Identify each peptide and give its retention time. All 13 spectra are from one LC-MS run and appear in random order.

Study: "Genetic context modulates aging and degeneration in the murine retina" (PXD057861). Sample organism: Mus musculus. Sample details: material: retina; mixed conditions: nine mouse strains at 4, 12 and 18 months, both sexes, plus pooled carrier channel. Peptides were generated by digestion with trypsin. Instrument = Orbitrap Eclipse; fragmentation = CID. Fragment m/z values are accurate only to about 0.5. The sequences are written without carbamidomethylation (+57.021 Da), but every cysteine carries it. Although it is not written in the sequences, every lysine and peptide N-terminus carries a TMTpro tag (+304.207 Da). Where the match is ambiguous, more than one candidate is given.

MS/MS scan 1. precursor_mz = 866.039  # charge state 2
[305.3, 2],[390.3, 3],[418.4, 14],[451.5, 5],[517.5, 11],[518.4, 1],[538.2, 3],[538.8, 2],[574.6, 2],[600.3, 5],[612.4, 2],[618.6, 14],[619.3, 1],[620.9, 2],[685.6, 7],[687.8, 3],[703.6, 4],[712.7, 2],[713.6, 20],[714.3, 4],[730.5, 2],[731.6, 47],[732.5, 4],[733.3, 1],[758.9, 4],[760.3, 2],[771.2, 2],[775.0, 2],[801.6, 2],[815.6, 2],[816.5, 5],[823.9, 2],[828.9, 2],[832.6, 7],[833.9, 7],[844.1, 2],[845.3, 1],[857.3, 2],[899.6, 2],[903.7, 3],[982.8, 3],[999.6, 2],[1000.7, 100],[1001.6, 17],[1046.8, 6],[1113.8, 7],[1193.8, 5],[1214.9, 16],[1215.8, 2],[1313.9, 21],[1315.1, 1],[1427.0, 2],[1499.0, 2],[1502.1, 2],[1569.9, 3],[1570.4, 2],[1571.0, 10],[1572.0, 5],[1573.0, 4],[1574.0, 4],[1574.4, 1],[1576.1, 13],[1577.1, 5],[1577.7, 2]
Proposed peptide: LVTIPAFFSK 0.99
Annotation:
451.5: y_1
685.6: y_3
832.6: y_4
903.7: y_5
1000.7: y_6
1113.8: y_7
1214.9: y_8
1313.9: y_9
418.4: b_1
517.5: b_2
618.6: b_3
731.6: b_4
899.6: b_6
1046.8: b_7
1193.8: b_8
815.6: y_4-17
982.8: y_6-18
713.6: b_4-18
390.3: a_1
703.6: a_4
518.4: b_2 M+1
732.5: b_4 M+1
1001.6: y_6 M+1
1215.8: y_8 M+1
1315.1: y_9 M+1
Retention time: 125.0 min

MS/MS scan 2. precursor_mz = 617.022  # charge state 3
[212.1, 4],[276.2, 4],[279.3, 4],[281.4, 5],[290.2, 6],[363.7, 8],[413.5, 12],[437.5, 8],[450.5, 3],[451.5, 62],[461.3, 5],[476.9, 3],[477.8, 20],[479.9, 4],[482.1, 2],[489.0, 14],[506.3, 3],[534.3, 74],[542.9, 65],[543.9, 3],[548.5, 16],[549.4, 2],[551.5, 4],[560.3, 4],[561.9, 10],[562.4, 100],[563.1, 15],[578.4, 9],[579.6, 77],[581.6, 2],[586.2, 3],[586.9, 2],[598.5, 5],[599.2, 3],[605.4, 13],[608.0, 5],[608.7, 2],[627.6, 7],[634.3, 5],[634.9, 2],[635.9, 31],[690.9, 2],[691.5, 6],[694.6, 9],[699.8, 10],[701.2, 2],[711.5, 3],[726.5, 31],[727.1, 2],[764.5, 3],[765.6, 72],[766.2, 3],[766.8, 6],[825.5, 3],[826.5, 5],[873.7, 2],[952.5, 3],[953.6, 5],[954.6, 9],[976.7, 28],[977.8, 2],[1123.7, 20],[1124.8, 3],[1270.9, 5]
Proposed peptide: LFEAPNFFQK 0.99
Annotation:
451.5: y_1
579.6: y_2
726.5: y_3
873.7: y_4
437.5: y_4^2+
542.9: y_6^2+
578.4: y_7^2+
694.6: b_3
765.6: b_4
976.7: b_6
489.0: b_6^2+
1123.7: b_7
562.4: b_7^2+
1270.9: b_8
635.9: b_8^2+
699.8: b_9^2+
548.5: b_2-17
479.9: b_6-18^2+
549.4: b_2-17 M+1
977.8: b_6 M+1
1124.8: b_7 M+1
Retention time: 118.3 min

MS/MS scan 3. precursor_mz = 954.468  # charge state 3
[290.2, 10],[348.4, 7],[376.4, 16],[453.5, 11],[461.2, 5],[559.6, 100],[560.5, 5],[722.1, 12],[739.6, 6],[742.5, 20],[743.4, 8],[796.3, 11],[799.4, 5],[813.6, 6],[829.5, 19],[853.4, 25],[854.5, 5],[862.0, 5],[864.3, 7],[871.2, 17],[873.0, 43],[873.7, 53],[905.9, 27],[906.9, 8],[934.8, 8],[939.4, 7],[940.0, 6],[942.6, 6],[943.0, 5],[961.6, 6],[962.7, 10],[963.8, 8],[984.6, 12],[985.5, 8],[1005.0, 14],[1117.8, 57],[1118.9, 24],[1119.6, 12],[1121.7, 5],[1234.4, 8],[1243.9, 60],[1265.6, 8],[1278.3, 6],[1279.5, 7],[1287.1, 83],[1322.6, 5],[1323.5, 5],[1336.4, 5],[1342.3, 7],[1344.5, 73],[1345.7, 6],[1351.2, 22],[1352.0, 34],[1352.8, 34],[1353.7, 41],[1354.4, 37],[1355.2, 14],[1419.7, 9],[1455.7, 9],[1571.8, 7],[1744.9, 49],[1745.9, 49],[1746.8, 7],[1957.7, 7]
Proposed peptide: APKPDGPGGGPGGSHMGGNYGDDR 0.98
Annotation:
290.2: y_2
796.3: y_7
853.4: y_8
984.6: y_9
1121.7: y_10
1265.6: y_12
1322.6: y_13
1419.7: y_14
1744.9: y_19
873.0: y_19^2+
1243.9: y_23^2+
829.5: y_23^3+
376.4: b_1
905.9: b_3
453.5: b_3^2+
1117.8: b_5
559.6: b_5^2+
722.1: b_10^2+
799.4: b_12^2+
871.2: b_14^2+
1005.0: b_16^2+
1287.1: b_22^2+
1344.5: b_23^2+
862.0: b_14-18^2+
348.4: a_1
854.5: y_8 M+1
906.9: b_3 M+1
985.5: y_9 M+1
1118.9: b_5 M+1
1323.5: y_13 M+1
1745.9: y_19 M+1
Retention time: 42.3 min

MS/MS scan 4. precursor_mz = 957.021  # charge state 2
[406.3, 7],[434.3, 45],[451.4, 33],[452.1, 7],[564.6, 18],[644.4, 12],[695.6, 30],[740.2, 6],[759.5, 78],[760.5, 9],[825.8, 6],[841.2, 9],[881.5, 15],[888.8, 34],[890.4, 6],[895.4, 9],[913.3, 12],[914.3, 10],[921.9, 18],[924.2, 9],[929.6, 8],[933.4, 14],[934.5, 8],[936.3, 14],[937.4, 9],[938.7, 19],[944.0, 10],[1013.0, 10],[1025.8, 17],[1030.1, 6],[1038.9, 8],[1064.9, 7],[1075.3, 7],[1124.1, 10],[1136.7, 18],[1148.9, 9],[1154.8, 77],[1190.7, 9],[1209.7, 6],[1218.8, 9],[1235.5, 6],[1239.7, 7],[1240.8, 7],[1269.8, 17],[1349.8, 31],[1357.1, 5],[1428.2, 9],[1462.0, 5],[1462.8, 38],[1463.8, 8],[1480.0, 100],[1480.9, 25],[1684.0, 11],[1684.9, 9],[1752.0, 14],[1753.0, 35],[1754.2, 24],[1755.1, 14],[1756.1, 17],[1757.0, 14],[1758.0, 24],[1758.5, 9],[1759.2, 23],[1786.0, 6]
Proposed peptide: EPLDESGWMIK 0.99
Annotation:
451.4: y_1
564.6: y_2
695.6: y_3
881.5: y_4
938.7: y_5
1025.8: y_6
1154.8: y_7
1269.8: y_8
1480.0: y_10
434.3: b_1
644.4: b_3
759.5: b_4
1218.8: b_8
1349.8: b_9
1462.8: b_10
1136.7: y_7-18
1462.0: y_10-18
406.3: a_1
1190.7: a_8
760.5: b_4 M+1
1463.8: b_10 M+1
1480.9: y_10 M+1
Retention time: 101.8 min

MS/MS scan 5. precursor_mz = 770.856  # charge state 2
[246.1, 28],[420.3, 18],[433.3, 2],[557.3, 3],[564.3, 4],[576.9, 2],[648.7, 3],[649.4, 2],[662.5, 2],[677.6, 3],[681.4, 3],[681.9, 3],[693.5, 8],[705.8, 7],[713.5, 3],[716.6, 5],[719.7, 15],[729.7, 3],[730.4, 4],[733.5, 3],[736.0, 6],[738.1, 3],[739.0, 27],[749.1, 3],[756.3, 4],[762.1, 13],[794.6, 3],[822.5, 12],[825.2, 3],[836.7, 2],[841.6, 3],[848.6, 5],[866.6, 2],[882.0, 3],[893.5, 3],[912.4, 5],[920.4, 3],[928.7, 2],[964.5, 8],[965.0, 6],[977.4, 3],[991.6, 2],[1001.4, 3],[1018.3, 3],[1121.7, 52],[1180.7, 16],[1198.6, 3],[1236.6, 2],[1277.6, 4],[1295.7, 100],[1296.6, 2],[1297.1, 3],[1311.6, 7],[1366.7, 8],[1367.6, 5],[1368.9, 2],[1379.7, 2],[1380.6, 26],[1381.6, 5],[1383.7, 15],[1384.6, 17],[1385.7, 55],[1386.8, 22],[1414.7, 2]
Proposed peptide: DGSEEAASEDAR 0.99
Annotation:
246.1: y_2
848.6: y_8
1121.7: y_11
420.3: b_1
564.3: b_3
693.5: b_4
822.5: b_5
893.5: b_6
964.5: b_7
1180.7: b_9
1295.7: b_10
1366.7: b_11
1277.6: b_10-18
794.6: a_5
762.1: precursor-18^2+
1296.6: b_10 M+1
1367.6: b_11 M+1
Retention time: 27.8 min

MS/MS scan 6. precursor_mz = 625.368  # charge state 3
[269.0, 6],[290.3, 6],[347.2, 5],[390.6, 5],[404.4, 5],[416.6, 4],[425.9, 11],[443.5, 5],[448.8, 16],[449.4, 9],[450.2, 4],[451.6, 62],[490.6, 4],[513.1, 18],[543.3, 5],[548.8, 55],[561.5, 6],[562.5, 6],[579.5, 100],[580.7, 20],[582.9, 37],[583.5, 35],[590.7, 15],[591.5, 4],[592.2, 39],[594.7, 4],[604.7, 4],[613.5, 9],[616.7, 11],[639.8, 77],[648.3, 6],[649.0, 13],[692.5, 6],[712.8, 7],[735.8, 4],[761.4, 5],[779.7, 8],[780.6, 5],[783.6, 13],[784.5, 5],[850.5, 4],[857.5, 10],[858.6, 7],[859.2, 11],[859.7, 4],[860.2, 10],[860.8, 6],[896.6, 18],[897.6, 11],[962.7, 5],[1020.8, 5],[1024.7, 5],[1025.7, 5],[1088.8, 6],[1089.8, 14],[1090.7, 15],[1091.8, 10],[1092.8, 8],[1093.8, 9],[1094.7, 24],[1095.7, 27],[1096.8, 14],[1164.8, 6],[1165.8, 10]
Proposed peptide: VTYDIQASLQK 0.99
Annotation:
451.6: y_1
579.5: y_2
290.3: y_2^2+
692.5: y_3
779.7: y_4
850.5: y_5
425.9: y_5^2+
404.4: b_1
783.6: b_4
896.6: b_5
448.8: b_5^2+
1024.7: b_6
513.1: b_6^2+
1095.7: b_7
548.8: b_7^2+
592.2: b_8^2+
561.5: y_2-18
1165.8: b_8-17
582.9: b_8-18^2+
580.7: y_2 M+1
780.6: y_4 M+1
784.5: b_4 M+1
897.6: b_5 M+1
1096.8: b_7 M+1
Retention time: 88.5 min

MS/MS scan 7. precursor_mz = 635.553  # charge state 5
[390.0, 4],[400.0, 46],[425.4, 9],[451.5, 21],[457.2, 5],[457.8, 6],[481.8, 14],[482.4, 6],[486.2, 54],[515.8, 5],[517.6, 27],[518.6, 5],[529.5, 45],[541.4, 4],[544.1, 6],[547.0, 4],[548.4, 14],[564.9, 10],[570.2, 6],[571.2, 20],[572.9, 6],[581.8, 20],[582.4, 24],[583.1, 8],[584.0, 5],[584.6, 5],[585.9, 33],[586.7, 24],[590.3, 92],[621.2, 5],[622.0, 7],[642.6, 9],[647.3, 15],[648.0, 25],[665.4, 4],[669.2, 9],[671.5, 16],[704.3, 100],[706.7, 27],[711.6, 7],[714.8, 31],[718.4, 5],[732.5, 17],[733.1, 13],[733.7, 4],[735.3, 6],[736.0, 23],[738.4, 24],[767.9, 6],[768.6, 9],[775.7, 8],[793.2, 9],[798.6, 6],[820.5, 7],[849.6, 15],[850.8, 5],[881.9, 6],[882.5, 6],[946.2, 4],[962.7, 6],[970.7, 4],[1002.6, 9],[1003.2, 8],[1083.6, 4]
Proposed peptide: VTSEGALAEMLGADLQILSGDPHLK 0.99
Annotation:
451.5: y_1
798.6: y_4
400.0: y_4^2+
970.7: y_6
486.2: y_6^2+
529.5: y_7^2+
585.9: y_8^2+
642.6: y_9^2+
706.7: y_10^2+
820.5: y_12^2+
571.2: y_13^3+
590.3: y_14^3+
671.5: y_16^3+
714.8: y_17^3+
738.4: y_18^3+
849.6: b_6
425.4: b_6^2+
962.7: b_7
517.6: b_8^2+
946.2: b_16^2+
1002.6: b_17^2+
Retention time: 144.7 min

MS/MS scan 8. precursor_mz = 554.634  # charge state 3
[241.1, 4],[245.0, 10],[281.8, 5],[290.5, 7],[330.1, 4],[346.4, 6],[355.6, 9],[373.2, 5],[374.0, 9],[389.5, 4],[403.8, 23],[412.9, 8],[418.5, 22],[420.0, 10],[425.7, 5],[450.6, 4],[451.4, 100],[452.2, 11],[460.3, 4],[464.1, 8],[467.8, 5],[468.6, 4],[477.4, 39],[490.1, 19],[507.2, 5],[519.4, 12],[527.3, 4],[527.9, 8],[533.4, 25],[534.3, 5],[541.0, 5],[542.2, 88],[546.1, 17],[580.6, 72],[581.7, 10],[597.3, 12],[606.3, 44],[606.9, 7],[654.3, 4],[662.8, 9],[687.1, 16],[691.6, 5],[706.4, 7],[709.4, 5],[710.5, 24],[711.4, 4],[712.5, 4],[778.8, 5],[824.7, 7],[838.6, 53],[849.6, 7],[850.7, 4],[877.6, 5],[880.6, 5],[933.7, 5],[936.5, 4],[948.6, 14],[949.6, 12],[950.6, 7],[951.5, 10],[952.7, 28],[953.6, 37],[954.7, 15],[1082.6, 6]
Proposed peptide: IYEQDEEK 0.99
Annotation:
451.4: y_1
580.6: y_2
355.6: y_3^2+
824.7: y_4
412.9: y_4^2+
952.7: y_5
418.5: b_1
710.5: b_3
838.6: b_4
420.0: b_4^2+
953.6: b_5
1082.6: b_6
542.2: b_6^2+
606.3: b_7^2+
691.6: y_3-18
452.2: y_1 M+1
581.7: y_2 M+1
711.4: b_3 M+1
954.7: b_5 M+1
Retention time: 57.1 min

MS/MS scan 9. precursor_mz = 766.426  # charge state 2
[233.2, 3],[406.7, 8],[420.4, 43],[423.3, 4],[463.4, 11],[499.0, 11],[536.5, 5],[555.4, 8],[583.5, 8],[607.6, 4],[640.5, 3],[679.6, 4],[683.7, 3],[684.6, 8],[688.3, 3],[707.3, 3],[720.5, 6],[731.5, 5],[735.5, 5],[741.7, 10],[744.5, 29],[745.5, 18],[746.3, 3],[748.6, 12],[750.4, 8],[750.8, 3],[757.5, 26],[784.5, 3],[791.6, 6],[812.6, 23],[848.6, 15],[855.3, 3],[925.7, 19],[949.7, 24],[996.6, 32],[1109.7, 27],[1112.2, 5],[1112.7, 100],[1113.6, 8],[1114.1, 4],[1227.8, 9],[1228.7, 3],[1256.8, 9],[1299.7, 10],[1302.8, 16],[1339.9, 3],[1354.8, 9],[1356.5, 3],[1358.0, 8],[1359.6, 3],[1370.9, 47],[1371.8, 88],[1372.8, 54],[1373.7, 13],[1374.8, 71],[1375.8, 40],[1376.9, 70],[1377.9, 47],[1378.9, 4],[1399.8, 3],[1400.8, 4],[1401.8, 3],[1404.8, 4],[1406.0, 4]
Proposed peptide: DYTGALALFTR 0.99
Annotation:
423.3: y_3
536.5: y_4
607.6: y_5
720.5: y_6
791.6: y_7
848.6: y_8
949.7: y_9
1112.7: y_10
420.4: b_1
583.5: b_2
684.6: b_3
741.7: b_4
812.6: b_5
925.7: b_6
996.6: b_7
1109.7: b_8
1256.8: b_9
1358.0: b_10
1339.9: b_10-18
555.4: a_2
784.5: a_5
757.5: precursor-18^2+
1113.6: y_10 M+1
Retention time: 109.4 min

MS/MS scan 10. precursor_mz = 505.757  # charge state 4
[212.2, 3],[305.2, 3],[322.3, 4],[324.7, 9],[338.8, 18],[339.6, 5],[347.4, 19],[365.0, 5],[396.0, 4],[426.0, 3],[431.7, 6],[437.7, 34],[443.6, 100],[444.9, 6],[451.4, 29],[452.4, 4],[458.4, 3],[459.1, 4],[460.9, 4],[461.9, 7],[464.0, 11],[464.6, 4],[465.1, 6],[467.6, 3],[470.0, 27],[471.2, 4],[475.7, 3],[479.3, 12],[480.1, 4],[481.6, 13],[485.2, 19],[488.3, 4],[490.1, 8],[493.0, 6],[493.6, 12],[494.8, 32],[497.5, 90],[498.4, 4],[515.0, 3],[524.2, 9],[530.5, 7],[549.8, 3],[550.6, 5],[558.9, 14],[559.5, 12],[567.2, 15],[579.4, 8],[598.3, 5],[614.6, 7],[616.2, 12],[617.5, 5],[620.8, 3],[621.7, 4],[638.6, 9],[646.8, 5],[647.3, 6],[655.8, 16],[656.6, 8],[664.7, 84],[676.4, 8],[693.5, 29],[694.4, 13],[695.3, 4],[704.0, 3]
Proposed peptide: CNNPNGHGHNYK 0.99
Annotation:
451.4: y_1
558.9: y_7^2+
616.2: y_8^2+
664.7: y_9^2+
443.6: y_9^3+
579.4: b_2
693.5: b_3
524.2: b_11^3+
481.6: b_6^2+ or y_10^3+
452.4: y_1 M+1
694.4: b_3 M+1
Retention time: 24.6 min

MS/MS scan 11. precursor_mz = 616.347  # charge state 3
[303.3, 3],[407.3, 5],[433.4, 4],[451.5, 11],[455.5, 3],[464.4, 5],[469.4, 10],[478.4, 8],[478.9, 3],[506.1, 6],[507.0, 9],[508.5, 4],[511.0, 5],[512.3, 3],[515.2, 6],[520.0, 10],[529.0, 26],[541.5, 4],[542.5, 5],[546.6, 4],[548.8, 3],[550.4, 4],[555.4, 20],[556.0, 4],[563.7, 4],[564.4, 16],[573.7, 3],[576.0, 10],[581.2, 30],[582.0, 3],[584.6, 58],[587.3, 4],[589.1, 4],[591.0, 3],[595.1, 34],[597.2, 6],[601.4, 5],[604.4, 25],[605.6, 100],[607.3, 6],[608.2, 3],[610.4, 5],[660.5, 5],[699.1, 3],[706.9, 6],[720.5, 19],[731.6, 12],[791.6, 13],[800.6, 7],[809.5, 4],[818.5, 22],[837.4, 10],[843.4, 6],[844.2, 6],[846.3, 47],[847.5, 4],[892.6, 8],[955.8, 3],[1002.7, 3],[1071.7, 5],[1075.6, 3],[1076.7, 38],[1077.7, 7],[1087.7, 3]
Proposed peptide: QINASHTADPGK 0.99
Annotation:
451.5: y_1
508.5: y_2
605.6: y_3
720.5: y_4
791.6: y_5
892.6: y_6
546.6: b_2
660.5: b_3
731.6: b_4
818.5: b_5
478.4: b_6^2+
529.0: b_7^2+
564.4: b_8^2+
800.6: b_5-18
469.4: b_6-18^2+
520.0: b_7-18^2+
555.4: b_8-18^2+
Retention time: 37.7 min

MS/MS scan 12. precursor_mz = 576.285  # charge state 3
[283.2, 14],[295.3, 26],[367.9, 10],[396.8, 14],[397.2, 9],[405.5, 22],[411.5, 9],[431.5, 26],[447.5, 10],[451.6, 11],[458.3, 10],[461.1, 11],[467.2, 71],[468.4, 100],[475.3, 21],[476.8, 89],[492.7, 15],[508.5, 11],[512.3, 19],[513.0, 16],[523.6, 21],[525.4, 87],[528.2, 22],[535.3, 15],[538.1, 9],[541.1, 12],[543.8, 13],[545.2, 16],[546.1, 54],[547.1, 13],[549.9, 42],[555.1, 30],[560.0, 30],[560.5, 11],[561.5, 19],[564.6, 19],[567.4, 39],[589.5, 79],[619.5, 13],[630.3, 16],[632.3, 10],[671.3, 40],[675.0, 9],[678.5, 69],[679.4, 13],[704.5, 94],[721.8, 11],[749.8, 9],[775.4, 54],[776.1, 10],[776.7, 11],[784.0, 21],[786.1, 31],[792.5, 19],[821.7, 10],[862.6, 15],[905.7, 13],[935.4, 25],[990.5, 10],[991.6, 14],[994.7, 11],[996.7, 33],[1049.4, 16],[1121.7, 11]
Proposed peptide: YPLNCADPTSER 0.99
Annotation:
589.5: y_5
295.3: y_5^2+
704.5: y_6
775.4: y_7
935.4: y_8
1049.4: y_9
525.4: y_9^2+
630.3: y_11^2+
678.5: b_3
792.5: b_4
476.8: b_5^2+
512.3: b_6^2+
475.3: y_4-17
468.4: y_8^2+ or b_1
679.4: b_3 M+1
Retention time: 61.1 min

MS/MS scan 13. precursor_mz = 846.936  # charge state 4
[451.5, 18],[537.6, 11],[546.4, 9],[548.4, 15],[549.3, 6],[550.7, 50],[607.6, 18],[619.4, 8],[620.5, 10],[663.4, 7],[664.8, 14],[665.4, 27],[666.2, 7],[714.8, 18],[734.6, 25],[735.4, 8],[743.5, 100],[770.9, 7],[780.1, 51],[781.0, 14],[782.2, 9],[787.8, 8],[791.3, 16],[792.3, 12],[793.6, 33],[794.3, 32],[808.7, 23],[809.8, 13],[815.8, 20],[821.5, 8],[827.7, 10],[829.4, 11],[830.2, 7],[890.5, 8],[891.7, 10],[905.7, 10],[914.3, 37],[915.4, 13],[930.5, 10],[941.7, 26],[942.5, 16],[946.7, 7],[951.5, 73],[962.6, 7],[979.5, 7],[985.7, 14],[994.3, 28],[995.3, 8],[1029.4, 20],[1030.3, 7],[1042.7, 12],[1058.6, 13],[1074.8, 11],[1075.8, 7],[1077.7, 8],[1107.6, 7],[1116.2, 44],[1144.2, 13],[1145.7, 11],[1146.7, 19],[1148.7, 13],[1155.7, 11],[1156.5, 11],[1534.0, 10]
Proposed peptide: MTPSGYTLDQCIQTGVDNPGHPFIK 0.99
Annotation:
451.5: y_1
808.7: y_4
550.7: y_7^2+
607.6: y_8^2+
714.8: y_10^2+
793.6: y_12^2+
914.3: y_14^2+
994.3: y_15^2+
663.4: y_15^3+
815.8: y_19^3+
537.6: b_2
941.7: b_6
1042.7: b_7
1155.7: b_8
780.1: b_11^2+
979.5: b_15^2+
1029.4: b_16^2+
827.7: b_12-18^2+
891.7: b_13-18^2+
1077.7: b_17-18^2+
809.8: y_4 M+1
942.5: b_6 M+1
Retention time: 96.7 min